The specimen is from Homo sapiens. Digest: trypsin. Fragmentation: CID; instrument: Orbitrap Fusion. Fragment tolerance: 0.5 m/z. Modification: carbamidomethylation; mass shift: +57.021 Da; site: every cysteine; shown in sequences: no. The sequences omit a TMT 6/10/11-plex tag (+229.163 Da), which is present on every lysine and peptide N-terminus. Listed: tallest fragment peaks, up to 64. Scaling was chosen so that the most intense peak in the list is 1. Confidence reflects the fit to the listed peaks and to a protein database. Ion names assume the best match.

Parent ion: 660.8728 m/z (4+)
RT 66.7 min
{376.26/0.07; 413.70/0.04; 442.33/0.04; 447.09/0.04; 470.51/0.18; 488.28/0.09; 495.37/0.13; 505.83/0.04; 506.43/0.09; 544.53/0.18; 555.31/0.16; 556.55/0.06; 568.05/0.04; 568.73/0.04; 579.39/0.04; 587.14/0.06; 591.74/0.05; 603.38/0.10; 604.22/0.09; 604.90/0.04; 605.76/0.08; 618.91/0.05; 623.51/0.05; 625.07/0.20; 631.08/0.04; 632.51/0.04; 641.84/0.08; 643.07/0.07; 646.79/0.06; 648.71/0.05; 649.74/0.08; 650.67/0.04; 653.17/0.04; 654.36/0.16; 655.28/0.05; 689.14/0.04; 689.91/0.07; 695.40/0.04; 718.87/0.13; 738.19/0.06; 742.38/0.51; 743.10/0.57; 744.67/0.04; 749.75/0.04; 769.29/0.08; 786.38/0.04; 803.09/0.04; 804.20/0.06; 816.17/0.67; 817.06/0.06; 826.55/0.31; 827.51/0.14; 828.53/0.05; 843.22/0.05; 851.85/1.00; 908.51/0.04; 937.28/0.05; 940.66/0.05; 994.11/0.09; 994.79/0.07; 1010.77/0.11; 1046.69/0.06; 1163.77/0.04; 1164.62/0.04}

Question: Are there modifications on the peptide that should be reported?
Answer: No reportable modification.

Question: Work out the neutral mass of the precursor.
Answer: 2639.462 Da, where the mass equals 4 times (m/z − 1.00728).

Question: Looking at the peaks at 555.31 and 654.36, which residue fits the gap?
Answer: The gap amounts to 99.05; the matching residue is valine (V) at residue mass 99.07.

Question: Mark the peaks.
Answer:
ion	m/z
y4	488.28
y5 +D	603.38
y12^2	742.38
y12^3	495.37
y13^2 +F	816.17
y13^3	544.53
y14^2 +A	851.85
y15^3 +I	605.76
y16^3 +G	625.07
y17^2 +D	994.11
b2 +LV	442.33
b3 +I	555.31
b4 +V	654.36
b5 +D	769.29
b6 +G	826.55
b15^3	641.84
b8 or b16-H2O^2	1010.77
b4+i	655.28
b6+i	827.51

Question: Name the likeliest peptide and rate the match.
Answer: LVIVDGIAFPFRHDLDDLSLR, high

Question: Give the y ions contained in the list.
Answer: y4, y5, y12, y13, y14, y15, y16 and y17.

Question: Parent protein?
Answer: DNA repair protein RAD51 homolog 3 (RAD51C, O43502), residues 238 to 258.

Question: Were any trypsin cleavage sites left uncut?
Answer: Missed sites: 1, after R12.

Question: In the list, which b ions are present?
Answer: b2, b3, b4, b5, b6 and b15.